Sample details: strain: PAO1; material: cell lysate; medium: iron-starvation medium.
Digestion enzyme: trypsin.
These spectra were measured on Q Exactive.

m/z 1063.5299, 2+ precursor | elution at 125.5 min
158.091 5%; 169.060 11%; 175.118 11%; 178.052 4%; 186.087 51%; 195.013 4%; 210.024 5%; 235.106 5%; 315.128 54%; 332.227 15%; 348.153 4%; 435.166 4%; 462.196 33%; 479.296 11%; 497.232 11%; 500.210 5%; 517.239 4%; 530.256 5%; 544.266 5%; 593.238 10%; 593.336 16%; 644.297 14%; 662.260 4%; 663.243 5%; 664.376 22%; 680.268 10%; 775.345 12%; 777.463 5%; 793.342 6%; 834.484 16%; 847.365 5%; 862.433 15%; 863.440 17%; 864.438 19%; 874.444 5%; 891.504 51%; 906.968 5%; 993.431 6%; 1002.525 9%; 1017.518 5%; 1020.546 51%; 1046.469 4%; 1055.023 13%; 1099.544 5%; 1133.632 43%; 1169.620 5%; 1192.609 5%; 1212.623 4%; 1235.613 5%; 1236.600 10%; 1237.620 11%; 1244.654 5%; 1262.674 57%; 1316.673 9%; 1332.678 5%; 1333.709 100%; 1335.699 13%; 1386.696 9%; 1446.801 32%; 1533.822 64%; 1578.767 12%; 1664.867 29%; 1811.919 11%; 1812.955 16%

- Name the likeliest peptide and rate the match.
  NAEFMSLAEIEGGIANFGKK
P(correct): 99%

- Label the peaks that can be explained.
  332.227 [y3], 479.296 [y4], 593.336 [y5], 664.376 [y6], 777.463 [y7], 834.484 [y8], 891.504 [y9], 1020.546 [y10], 1133.632 [y11], 1262.674 [y12], 1333.709 [y13], 1446.801 [y14], 1533.822 [y15], 1664.867 [y16], 1811.919 [y17], 186.087 [b2], 315.128 [b3], 462.196 [b4], 593.238 [b5], 680.268 [b6], 793.342 [b7], 993.431 [b9], 1002.525 [y10-H2O], 1244.654 [y12-H2O], 1316.673 [y13-NH3], 169.060 [b2-NH3], 662.260 [b6-H2O], 663.243 [b6-NH3], 775.345 [b7-H2O], 847.365 [b8-NH3], 158.091 [a2], 1055.023 [precursor-NH3^2+], 348.153 [AEF internal]